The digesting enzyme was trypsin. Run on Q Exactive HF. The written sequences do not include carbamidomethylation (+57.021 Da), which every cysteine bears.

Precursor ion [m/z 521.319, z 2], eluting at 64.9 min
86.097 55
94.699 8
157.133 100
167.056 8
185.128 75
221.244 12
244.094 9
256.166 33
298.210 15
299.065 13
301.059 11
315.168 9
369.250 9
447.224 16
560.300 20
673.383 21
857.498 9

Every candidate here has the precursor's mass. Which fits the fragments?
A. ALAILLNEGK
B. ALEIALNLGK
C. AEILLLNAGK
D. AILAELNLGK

A

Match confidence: 99%
Fragment ions: 157.133 [a2+] | 185.128 [b2+] | 86.097 [immonium L/I] | 256.166 [b3+] | 673.383 [y6+] | 560.300 [y5+] | 447.224 [y4+] | 857.498 [y8+] | 369.250 [b4+] | 315.168 [y3-H2O+] | 244.094 [int NE]